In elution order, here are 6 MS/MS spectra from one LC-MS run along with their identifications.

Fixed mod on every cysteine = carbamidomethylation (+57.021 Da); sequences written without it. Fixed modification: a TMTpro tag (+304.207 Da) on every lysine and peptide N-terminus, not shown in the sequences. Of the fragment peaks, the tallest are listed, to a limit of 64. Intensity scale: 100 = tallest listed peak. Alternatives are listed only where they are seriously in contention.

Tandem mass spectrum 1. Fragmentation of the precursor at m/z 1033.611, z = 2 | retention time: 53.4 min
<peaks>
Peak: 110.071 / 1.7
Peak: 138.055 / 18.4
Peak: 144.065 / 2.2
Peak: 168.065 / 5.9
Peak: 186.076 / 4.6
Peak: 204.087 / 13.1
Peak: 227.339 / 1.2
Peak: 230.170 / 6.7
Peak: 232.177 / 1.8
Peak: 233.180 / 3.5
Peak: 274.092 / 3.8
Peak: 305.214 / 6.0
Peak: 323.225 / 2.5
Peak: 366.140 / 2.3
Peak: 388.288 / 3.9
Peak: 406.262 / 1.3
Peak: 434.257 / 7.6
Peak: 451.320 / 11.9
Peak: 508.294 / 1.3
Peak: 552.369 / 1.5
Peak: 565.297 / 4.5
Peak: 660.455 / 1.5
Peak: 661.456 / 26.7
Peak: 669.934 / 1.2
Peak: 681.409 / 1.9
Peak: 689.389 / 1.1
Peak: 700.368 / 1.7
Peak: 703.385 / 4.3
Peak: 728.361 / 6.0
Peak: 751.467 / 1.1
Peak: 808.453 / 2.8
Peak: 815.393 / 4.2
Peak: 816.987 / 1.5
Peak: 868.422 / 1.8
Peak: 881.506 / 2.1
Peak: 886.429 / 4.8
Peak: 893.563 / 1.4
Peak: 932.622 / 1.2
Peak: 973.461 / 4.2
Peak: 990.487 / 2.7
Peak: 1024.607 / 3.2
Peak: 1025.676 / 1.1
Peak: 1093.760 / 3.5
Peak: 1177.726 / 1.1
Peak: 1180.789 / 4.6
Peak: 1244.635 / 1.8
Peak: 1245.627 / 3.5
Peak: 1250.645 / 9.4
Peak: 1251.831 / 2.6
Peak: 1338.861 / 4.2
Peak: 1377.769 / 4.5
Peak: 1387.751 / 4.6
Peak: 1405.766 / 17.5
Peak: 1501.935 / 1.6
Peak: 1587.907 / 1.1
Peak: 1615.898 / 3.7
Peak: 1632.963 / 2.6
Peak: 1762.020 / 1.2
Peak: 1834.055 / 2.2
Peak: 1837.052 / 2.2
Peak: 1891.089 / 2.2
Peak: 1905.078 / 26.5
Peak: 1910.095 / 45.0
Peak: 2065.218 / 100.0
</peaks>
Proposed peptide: EMYSASKPLK
Estimated confidence: very strong
From protein: Adenosylhomocysteinase (Ahcy, P10760)
Residues: 37-46
Stretches of unproven order: P8-L9
Peak labels:
<peaks>
Peak: 110.071 / 1.7 = ?
Peak: 138.055 / 18.4 = ?
Peak: 144.065 / 2.2 = ?
Peak: 168.065 / 5.9 = ?
Peak: 186.076 / 4.6 = ?
Peak: 204.087 / 13.1 = ?
Peak: 227.339 / 1.2 = ?
Peak: 230.170 / 6.7 = ?
Peak: 232.177 / 1.8 = ?
Peak: 233.180 / 3.5 = ?
Peak: 274.092 / 3.8 = ?
Peak: 305.214 / 6.0 = cleaved tag
Peak: 323.225 / 2.5 = ?
Peak: 366.140 / 2.3 = ?
Peak: 388.288 / 3.9 = ?
Peak: 406.262 / 1.3 = a1
Peak: 434.257 / 7.6 = b1
Peak: 451.320 / 11.9 = y1
Peak: 508.294 / 1.3 = ?
Peak: 552.369 / 1.5 = ?
Peak: 565.297 / 4.5 = b2
Peak: 660.455 / 1.5 = ?
Peak: 661.456 / 26.7 = y3
Peak: 669.934 / 1.2 = y7(2+)
Peak: 681.409 / 1.9 = ?
Peak: 689.389 / 1.1 = ?
Peak: 700.368 / 1.7 = a3
Peak: 703.385 / 4.3 = b7(2+)
Peak: 728.361 / 6.0 = b3
Peak: 751.467 / 1.1 = y8(2+)
Peak: 808.453 / 2.8 = b9(2+)
Peak: 815.393 / 4.2 = b4
Peak: 816.987 / 1.5 = y9(2+)
Peak: 868.422 / 1.8 = b5-18
Peak: 881.506 / 2.1 = ?
Peak: 886.429 / 4.8 = b5
Peak: 893.563 / 1.4 = ?
Peak: 932.622 / 1.2 = ?
Peak: 973.461 / 4.2 = b6
Peak: 990.487 / 2.7 = ?
Peak: 1024.607 / 3.2 = p-18(2+)
Peak: 1025.676 / 1.1 = ?
Peak: 1093.760 / 3.5 = y4
Peak: 1177.726 / 1.1 = ?
Peak: 1180.789 / 4.6 = y5
Peak: 1244.635 / 1.8 = ?
Peak: 1245.627 / 3.5 = ?
Peak: 1250.645 / 9.4 = ?
Peak: 1251.831 / 2.6 = y6
Peak: 1338.861 / 4.2 = y7
Peak: 1377.769 / 4.5 = a7
Peak: 1387.751 / 4.6 = b7-18
Peak: 1405.766 / 17.5 = b7
Peak: 1501.935 / 1.6 = y8
Peak: 1587.907 / 1.1 = a9
Peak: 1615.898 / 3.7 = b9
Peak: 1632.963 / 2.6 = y9
Peak: 1762.020 / 1.2 = ?
Peak: 1834.055 / 2.2 = ?
Peak: 1837.052 / 2.2 = ?
Peak: 1891.089 / 2.2 = ?
Peak: 1905.078 / 26.5 = ?
Peak: 1910.095 / 45.0 = ?
Peak: 2065.218 / 100.0 = ?
</peaks>

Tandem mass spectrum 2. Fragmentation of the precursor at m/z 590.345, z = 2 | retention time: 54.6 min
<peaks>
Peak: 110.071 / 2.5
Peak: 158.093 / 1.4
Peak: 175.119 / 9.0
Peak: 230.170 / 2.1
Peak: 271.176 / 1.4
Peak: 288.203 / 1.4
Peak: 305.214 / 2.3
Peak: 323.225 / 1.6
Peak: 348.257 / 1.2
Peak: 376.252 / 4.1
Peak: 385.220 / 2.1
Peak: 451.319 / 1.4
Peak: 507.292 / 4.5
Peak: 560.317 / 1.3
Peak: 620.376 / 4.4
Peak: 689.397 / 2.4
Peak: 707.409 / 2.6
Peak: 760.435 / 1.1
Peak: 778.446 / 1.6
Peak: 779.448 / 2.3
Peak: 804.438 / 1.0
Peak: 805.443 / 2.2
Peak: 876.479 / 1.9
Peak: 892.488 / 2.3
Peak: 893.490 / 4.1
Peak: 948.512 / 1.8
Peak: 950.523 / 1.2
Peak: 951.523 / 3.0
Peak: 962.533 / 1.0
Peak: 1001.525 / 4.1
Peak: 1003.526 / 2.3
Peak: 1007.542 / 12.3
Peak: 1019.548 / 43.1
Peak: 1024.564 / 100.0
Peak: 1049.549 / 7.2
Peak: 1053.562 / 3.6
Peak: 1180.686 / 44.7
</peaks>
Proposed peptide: AMLSANIR
Estimated confidence: strong
From protein: Clathrin heavy chain 1 (Cltc, P11442)
Residues: 669-676
Stretches of unproven order: none
Peak labels:
<peaks>
Peak: 110.071 / 2.5 = ?
Peak: 158.093 / 1.4 = y1-17
Peak: 175.119 / 9.0 = y1
Peak: 230.170 / 2.1 = ?
Peak: 271.176 / 1.4 = y2-17
Peak: 288.203 / 1.4 = y2
Peak: 305.214 / 2.3 = cleaved tag
Peak: 323.225 / 1.6 = ?
Peak: 348.257 / 1.2 = a1
Peak: 376.252 / 4.1 = b1
Peak: 385.220 / 2.1 = y3-17
Peak: 451.319 / 1.4 = ?
Peak: 507.292 / 4.5 = b2
Peak: 560.317 / 1.3 = y5
Peak: 620.376 / 4.4 = b3
Peak: 689.397 / 2.4 = b4-18
Peak: 707.409 / 2.6 = b4
Peak: 760.435 / 1.1 = b5-18
Peak: 778.446 / 1.6 = b5
Peak: 779.448 / 2.3 = ?
Peak: 804.438 / 1.0 = y7
Peak: 805.443 / 2.2 = ?
Peak: 876.479 / 1.9 = ?
Peak: 892.488 / 2.3 = b6
Peak: 893.490 / 4.1 = ?
Peak: 948.512 / 1.8 = ?
Peak: 950.523 / 1.2 = ?
Peak: 951.523 / 3.0 = ?
Peak: 962.533 / 1.0 = ?
Peak: 1001.525 / 4.1 = ?
Peak: 1003.526 / 2.3 = ?
Peak: 1007.542 / 12.3 = ?
Peak: 1019.548 / 43.1 = ?
Peak: 1024.564 / 100.0 = ?
Peak: 1049.549 / 7.2 = ?
Peak: 1053.562 / 3.6 = ?
Peak: 1180.686 / 44.7 = ?
</peaks>

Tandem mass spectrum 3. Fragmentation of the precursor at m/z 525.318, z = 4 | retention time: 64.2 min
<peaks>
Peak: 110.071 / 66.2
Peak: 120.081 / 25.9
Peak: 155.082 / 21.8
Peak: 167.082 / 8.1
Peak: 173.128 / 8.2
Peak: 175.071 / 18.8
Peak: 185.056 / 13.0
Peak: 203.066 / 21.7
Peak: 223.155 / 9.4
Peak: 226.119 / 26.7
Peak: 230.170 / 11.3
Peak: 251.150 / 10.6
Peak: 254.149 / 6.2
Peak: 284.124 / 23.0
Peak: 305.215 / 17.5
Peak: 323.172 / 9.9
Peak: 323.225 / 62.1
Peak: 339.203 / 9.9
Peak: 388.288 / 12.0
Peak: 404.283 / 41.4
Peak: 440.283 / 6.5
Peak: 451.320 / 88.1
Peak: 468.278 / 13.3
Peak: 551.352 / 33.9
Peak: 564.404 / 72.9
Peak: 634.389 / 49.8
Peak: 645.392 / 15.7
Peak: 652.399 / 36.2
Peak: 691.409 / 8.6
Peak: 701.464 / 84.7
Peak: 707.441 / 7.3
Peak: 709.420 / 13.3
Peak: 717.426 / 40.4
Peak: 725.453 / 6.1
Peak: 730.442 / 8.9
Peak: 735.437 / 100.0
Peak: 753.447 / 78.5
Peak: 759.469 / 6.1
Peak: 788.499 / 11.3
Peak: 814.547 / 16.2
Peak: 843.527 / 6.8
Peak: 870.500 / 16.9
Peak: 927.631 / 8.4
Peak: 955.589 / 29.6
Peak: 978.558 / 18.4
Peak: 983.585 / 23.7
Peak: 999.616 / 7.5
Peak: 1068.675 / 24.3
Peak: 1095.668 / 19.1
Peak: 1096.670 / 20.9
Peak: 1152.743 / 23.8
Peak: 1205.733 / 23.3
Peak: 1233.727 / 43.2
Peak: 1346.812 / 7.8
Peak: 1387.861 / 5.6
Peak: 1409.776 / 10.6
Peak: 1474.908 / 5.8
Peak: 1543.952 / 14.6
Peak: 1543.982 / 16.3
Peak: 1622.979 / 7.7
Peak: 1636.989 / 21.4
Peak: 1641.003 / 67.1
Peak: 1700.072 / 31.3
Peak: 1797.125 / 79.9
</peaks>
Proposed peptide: DSVPGVSPQLLHIK
Estimated confidence: strong
From protein: Phosphoinositide phospholipase C (Plcl2, F1M324)
Residues: 747-760
Stretches of unproven order: D1-S7, P8-Q9
Peak labels:
<peaks>
Peak: 110.071 / 66.2 = imm. H
Peak: 120.081 / 25.9 = ?
Peak: 155.082 / 21.8 = ?
Peak: 167.082 / 8.1 = ?
Peak: 173.128 / 8.2 = ?
Peak: 175.071 / 18.8 = ?
Peak: 185.056 / 13.0 = ?
Peak: 203.066 / 21.7 = ?
Peak: 223.155 / 9.4 = ?
Peak: 226.119 / 26.7 = ?
Peak: 230.170 / 11.3 = ?
Peak: 251.150 / 10.6 = ?
Peak: 254.149 / 6.2 = int VPG
Peak: 284.124 / 23.0 = ?
Peak: 305.215 / 17.5 = cleaved tag
Peak: 323.172 / 9.9 = ?
Peak: 323.225 / 62.1 = ?
Peak: 339.203 / 9.9 = int PQL
Peak: 388.288 / 12.0 = ?
Peak: 404.283 / 41.4 = ?
Peak: 440.283 / 6.5 = ?
Peak: 451.320 / 88.1 = y1
Peak: 468.278 / 13.3 = ?
Peak: 551.352 / 33.9 = ?
Peak: 564.404 / 72.9 = y2
Peak: 634.389 / 49.8 = ?
Peak: 645.392 / 15.7 = ?
Peak: 652.399 / 36.2 = ?
Peak: 691.409 / 8.6 = ?
Peak: 701.464 / 84.7 = y3
Peak: 707.441 / 7.3 = ?
Peak: 709.420 / 13.3 = ?
Peak: 717.426 / 40.4 = ?
Peak: 725.453 / 6.1 = ?
Peak: 730.442 / 8.9 = ?
Peak: 735.437 / 100.0 = ?
Peak: 753.447 / 78.5 = ?
Peak: 759.469 / 6.1 = ?
Peak: 788.499 / 11.3 = ?
Peak: 814.547 / 16.2 = y4
Peak: 843.527 / 6.8 = ?
Peak: 870.500 / 16.9 = ?
Peak: 927.631 / 8.4 = y5
Peak: 955.589 / 29.6 = ?
Peak: 978.558 / 18.4 = ?
Peak: 983.585 / 23.7 = ?
Peak: 999.616 / 7.5 = ?
Peak: 1068.675 / 24.3 = ?
Peak: 1095.668 / 19.1 = ?
Peak: 1096.670 / 20.9 = ?
Peak: 1152.743 / 23.8 = y7
Peak: 1205.733 / 23.3 = ?
Peak: 1233.727 / 43.2 = ?
Peak: 1346.812 / 7.8 = ?
Peak: 1387.861 / 5.6 = ?
Peak: 1409.776 / 10.6 = ?
Peak: 1474.908 / 5.8 = y11-18
Peak: 1543.952 / 14.6 = ?
Peak: 1543.982 / 16.3 = ?
Peak: 1622.979 / 7.7 = ?
Peak: 1636.989 / 21.4 = ?
Peak: 1641.003 / 67.1 = ?
Peak: 1700.072 / 31.3 = ?
Peak: 1797.125 / 79.9 = ?
</peaks>

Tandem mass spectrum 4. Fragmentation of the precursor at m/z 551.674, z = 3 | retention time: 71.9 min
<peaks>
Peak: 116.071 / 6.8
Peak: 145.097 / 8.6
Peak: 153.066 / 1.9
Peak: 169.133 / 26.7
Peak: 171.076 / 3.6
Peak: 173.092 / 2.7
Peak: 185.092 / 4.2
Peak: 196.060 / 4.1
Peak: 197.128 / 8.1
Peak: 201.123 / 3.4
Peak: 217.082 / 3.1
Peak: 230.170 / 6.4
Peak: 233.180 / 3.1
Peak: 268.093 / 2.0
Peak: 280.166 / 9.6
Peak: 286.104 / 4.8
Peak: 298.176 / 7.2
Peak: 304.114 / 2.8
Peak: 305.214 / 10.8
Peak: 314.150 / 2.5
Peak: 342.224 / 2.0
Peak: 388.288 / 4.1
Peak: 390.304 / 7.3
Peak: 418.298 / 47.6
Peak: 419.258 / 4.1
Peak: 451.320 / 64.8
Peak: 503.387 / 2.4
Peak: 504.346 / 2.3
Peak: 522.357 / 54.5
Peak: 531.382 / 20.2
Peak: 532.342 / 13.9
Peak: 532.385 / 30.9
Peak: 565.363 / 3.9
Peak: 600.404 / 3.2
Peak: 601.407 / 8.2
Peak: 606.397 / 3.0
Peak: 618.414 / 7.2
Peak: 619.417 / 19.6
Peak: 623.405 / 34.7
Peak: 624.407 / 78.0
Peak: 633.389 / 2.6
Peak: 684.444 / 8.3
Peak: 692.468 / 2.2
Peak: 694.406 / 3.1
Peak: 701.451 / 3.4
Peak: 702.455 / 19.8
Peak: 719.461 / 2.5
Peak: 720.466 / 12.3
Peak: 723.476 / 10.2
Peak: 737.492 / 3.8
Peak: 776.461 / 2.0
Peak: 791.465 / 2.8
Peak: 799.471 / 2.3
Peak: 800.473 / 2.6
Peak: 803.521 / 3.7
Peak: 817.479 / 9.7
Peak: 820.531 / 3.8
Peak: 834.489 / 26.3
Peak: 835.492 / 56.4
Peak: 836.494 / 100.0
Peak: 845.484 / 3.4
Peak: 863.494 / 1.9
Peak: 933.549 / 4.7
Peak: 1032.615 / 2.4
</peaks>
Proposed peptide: LLSTDPVTAK
Estimated confidence: very strong
From protein: AP-2 complex subunit beta (Ap2b1, P62944)
Residues: 529-538
Stretches of unproven order: P6-V7
Peak labels:
<peaks>
Peak: 116.071 / 6.8 = ?
Peak: 145.097 / 8.6 = ?
Peak: 153.066 / 1.9 = ?
Peak: 169.133 / 26.7 = ?
Peak: 171.076 / 3.6 = ?
Peak: 173.092 / 2.7 = ?
Peak: 185.092 / 4.2 = ?
Peak: 196.060 / 4.1 = ?
Peak: 197.128 / 8.1 = ?
Peak: 201.123 / 3.4 = ?
Peak: 217.082 / 3.1 = ?
Peak: 230.170 / 6.4 = ?
Peak: 233.180 / 3.1 = ?
Peak: 268.093 / 2.0 = ?
Peak: 280.166 / 9.6 = int PVT-18
Peak: 286.104 / 4.8 = int STD-18
Peak: 298.176 / 7.2 = int PVT
Peak: 304.114 / 2.8 = int STD
Peak: 305.214 / 10.8 = cleaved tag
Peak: 314.150 / 2.5 = ?
Peak: 342.224 / 2.0 = ?
Peak: 388.288 / 4.1 = ?
Peak: 390.304 / 7.3 = a1
Peak: 418.298 / 47.6 = b1
Peak: 419.258 / 4.1 = ?
Peak: 451.320 / 64.8 = y1
Peak: 503.387 / 2.4 = a2
Peak: 504.346 / 2.3 = y2-18
Peak: 522.357 / 54.5 = y2
Peak: 531.382 / 20.2 = b2
Peak: 532.342 / 13.9 = ?
Peak: 532.385 / 30.9 = ?
Peak: 565.363 / 3.9 = ?
Peak: 600.404 / 3.2 = b3-18
Peak: 601.407 / 8.2 = ?
Peak: 606.397 / 3.0 = ?
Peak: 618.414 / 7.2 = b3
Peak: 619.417 / 19.6 = ?
Peak: 623.405 / 34.7 = y3
Peak: 624.407 / 78.0 = ?
Peak: 633.389 / 2.6 = ?
Peak: 684.444 / 8.3 = ?
Peak: 692.468 / 2.2 = ?
Peak: 694.406 / 3.1 = ?
Peak: 701.451 / 3.4 = b4-18
Peak: 702.455 / 19.8 = ?
Peak: 719.461 / 2.5 = b4
Peak: 720.466 / 12.3 = ?
Peak: 723.476 / 10.2 = ?
Peak: 737.492 / 3.8 = ?
Peak: 776.461 / 2.0 = ?
Peak: 791.465 / 2.8 = ?
Peak: 799.471 / 2.3 = ?
Peak: 800.473 / 2.6 = ?
Peak: 803.521 / 3.7 = ?
Peak: 817.479 / 9.7 = ?
Peak: 820.531 / 3.8 = ?
Peak: 834.489 / 26.3 = b5
Peak: 835.492 / 56.4 = ?
Peak: 836.494 / 100.0 = ?
Peak: 845.484 / 3.4 = ?
Peak: 863.494 / 1.9 = ?
Peak: 933.549 / 4.7 = ?
Peak: 1032.615 / 2.4 = ?
</peaks>

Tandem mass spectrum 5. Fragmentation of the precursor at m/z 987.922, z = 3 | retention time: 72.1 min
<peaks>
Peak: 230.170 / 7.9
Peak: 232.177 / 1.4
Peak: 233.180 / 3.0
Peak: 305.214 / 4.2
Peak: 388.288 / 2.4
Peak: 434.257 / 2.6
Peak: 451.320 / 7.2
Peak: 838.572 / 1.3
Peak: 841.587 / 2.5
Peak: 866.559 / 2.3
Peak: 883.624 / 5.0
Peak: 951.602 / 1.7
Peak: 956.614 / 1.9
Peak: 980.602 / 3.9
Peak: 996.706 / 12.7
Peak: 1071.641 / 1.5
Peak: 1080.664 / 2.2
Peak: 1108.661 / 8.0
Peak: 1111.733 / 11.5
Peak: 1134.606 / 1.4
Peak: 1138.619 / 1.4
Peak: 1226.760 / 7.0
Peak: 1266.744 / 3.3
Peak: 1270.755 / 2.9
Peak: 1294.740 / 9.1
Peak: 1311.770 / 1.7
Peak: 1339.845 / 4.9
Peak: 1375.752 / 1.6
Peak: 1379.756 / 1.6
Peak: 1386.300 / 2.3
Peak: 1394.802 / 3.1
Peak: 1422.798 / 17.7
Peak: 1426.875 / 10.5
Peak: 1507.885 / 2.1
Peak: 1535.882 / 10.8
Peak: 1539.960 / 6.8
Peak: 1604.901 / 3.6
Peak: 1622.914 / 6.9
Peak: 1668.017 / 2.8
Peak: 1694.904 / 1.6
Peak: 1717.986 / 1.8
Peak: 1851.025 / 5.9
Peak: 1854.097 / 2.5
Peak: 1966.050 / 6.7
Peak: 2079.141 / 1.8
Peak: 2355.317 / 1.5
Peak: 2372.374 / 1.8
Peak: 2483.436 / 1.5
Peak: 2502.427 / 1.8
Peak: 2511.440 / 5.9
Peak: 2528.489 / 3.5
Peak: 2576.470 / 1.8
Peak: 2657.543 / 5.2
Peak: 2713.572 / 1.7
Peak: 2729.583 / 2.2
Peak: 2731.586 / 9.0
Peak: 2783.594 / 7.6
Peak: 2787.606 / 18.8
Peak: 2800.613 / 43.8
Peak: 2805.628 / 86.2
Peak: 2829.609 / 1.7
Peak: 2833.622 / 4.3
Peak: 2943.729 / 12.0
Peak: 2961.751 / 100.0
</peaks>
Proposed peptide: EKNQWQLSLDDLKK
Estimated confidence: very strong
From protein: 2',3'-cyclic-nucleotide 3'-phosphodiesterase (Cnp, P13233)
Residues: 162-175
Stretches of unproven order: none
Peak labels:
<peaks>
Peak: 230.170 / 7.9 = ?
Peak: 232.177 / 1.4 = ?
Peak: 233.180 / 3.0 = ?
Peak: 305.214 / 4.2 = cleaved tag
Peak: 388.288 / 2.4 = ?
Peak: 434.257 / 2.6 = b1
Peak: 451.320 / 7.2 = y1
Peak: 838.572 / 1.3 = a2
Peak: 841.587 / 2.5 = ?
Peak: 866.559 / 2.3 = b2
Peak: 883.624 / 5.0 = y2
Peak: 951.602 / 1.7 = ?
Peak: 956.614 / 1.9 = ?
Peak: 980.602 / 3.9 = b3
Peak: 996.706 / 12.7 = y3
Peak: 1071.641 / 1.5 = ?
Peak: 1080.664 / 2.2 = a4
Peak: 1108.661 / 8.0 = b4
Peak: 1111.733 / 11.5 = y4
Peak: 1134.606 / 1.4 = ?
Peak: 1138.619 / 1.4 = ?
Peak: 1226.760 / 7.0 = y5
Peak: 1266.744 / 3.3 = a5
Peak: 1270.755 / 2.9 = ?
Peak: 1294.740 / 9.1 = b5
Peak: 1311.770 / 1.7 = ?
Peak: 1339.845 / 4.9 = y6
Peak: 1375.752 / 1.6 = ?
Peak: 1379.756 / 1.6 = ?
Peak: 1386.300 / 2.3 = ?
Peak: 1394.802 / 3.1 = a6
Peak: 1422.798 / 17.7 = b6
Peak: 1426.875 / 10.5 = y7
Peak: 1507.885 / 2.1 = a7
Peak: 1535.882 / 10.8 = b7
Peak: 1539.960 / 6.8 = y8
Peak: 1604.901 / 3.6 = b8-18
Peak: 1622.914 / 6.9 = b8
Peak: 1668.017 / 2.8 = y9
Peak: 1694.904 / 1.6 = ?
Peak: 1717.986 / 1.8 = b9-18
Peak: 1851.025 / 5.9 = b10
Peak: 1854.097 / 2.5 = y10
Peak: 1966.050 / 6.7 = b11
Peak: 2079.141 / 1.8 = b12
Peak: 2355.317 / 1.5 = ?
Peak: 2372.374 / 1.8 = ?
Peak: 2483.436 / 1.5 = a13
Peak: 2502.427 / 1.8 = ?
Peak: 2511.440 / 5.9 = b13
Peak: 2528.489 / 3.5 = y13
Peak: 2576.470 / 1.8 = ?
Peak: 2657.543 / 5.2 = ?
Peak: 2713.572 / 1.7 = ?
Peak: 2729.583 / 2.2 = ?
Peak: 2731.586 / 9.0 = ?
Peak: 2783.594 / 7.6 = ?
Peak: 2787.606 / 18.8 = ?
Peak: 2800.613 / 43.8 = ?
Peak: 2805.628 / 86.2 = ?
Peak: 2829.609 / 1.7 = ?
Peak: 2833.622 / 4.3 = ?
Peak: 2943.729 / 12.0 = ?
Peak: 2961.751 / 100.0 = p
</peaks>

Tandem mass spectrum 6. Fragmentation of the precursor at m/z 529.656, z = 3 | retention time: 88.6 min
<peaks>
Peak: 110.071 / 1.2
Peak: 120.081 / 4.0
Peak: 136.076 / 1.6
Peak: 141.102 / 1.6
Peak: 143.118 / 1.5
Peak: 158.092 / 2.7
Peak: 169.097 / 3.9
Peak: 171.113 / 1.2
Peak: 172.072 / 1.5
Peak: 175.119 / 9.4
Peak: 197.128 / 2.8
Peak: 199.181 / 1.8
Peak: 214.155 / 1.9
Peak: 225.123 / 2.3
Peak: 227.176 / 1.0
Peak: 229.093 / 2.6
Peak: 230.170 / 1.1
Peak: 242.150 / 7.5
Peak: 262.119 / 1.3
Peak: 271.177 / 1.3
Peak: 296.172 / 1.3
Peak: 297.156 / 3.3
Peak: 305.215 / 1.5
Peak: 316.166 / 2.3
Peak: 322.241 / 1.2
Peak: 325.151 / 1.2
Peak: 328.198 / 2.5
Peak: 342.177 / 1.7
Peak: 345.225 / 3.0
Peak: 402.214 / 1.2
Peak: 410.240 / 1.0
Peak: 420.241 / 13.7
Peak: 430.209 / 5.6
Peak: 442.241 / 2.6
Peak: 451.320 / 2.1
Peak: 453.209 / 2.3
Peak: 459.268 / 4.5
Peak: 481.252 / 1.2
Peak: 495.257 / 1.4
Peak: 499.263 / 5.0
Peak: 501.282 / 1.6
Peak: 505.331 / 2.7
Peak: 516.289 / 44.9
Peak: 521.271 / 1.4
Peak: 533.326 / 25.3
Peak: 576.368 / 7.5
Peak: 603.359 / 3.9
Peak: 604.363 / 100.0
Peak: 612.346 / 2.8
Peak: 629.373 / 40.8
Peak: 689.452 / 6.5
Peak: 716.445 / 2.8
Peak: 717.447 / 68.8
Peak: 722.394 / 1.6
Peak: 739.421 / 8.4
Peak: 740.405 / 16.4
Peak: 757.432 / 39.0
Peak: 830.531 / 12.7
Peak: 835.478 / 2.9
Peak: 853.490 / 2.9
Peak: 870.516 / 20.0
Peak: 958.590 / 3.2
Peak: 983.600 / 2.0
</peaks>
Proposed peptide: DLAILQLGNGIR
Estimated confidence: very strong
Stretches of unproven order: G10-I11
Peak labels:
<peaks>
Peak: 110.071 / 1.2 = ?
Peak: 120.081 / 4.0 = ?
Peak: 136.076 / 1.6 = ?
Peak: 141.102 / 1.6 = ?
Peak: 143.118 / 1.5 = int LG-28
Peak: 158.092 / 2.7 = y1-17
Peak: 169.097 / 3.9 = ?
Peak: 171.113 / 1.2 = int LG
Peak: 172.072 / 1.5 = int GN
Peak: 175.119 / 9.4 = y1
Peak: 197.128 / 2.8 = ?
Peak: 199.181 / 1.8 = int IL-28
Peak: 214.155 / 1.9 = int LQ-28
Peak: 225.123 / 2.3 = ?
Peak: 227.176 / 1.0 = int IL
Peak: 229.093 / 2.6 = int GNG
Peak: 230.170 / 1.1 = ?
Peak: 242.150 / 7.5 = int LQ
Peak: 262.119 / 1.3 = ?
Peak: 271.177 / 1.3 = y2-17
Peak: 296.172 / 1.3 = ?
Peak: 297.156 / 3.3 = ?
Peak: 305.215 / 1.5 = cleaved tag
Peak: 316.166 / 2.3 = ?
Peak: 322.241 / 1.2 = ?
Peak: 325.151 / 1.2 = ?
Peak: 328.198 / 2.5 = y3-17
Peak: 342.177 / 1.7 = int LGNG
Peak: 345.225 / 3.0 = y3
Peak: 402.214 / 1.2 = ?
Peak: 410.240 / 1.0 = ?
Peak: 420.241 / 13.7 = b1
Peak: 430.209 / 5.6 = ?
Peak: 442.241 / 2.6 = y4-17
Peak: 451.320 / 2.1 = ?
Peak: 453.209 / 2.3 = ?
Peak: 459.268 / 4.5 = y4
Peak: 481.252 / 1.2 = ?
Peak: 495.257 / 1.4 = ?
Peak: 499.263 / 5.0 = y5-17
Peak: 501.282 / 1.6 = ?
Peak: 505.331 / 2.7 = a2
Peak: 516.289 / 44.9 = y5
Peak: 521.271 / 1.4 = ?
Peak: 533.326 / 25.3 = b2
Peak: 576.368 / 7.5 = a3
Peak: 603.359 / 3.9 = ?
Peak: 604.363 / 100.0 = b3
Peak: 612.346 / 2.8 = y6-17
Peak: 629.373 / 40.8 = y6
Peak: 689.452 / 6.5 = a4
Peak: 716.445 / 2.8 = ?
Peak: 717.447 / 68.8 = b4
Peak: 722.394 / 1.6 = ?
Peak: 739.421 / 8.4 = ?
Peak: 740.405 / 16.4 = y7-17
Peak: 757.432 / 39.0 = y7
Peak: 830.531 / 12.7 = b5
Peak: 835.478 / 2.9 = ?
Peak: 853.490 / 2.9 = y8-17
Peak: 870.516 / 20.0 = y8
Peak: 958.590 / 3.2 = b6
Peak: 983.600 / 2.0 = y9
</peaks>

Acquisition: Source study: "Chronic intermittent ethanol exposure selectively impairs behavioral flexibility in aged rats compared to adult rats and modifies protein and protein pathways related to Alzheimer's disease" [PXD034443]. The specimen is from Rattus norvegicus. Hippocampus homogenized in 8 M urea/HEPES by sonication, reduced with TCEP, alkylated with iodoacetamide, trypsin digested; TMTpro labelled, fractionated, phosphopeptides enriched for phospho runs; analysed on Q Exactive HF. Experimental condition: material: hippocampus; time: young adult (8 weeks old at start); tmt mix: ethanol gavage and water gavage rats; fraction: 12. Digestion protease: trypsin. For these measurements the instrument was Q Exactive HF.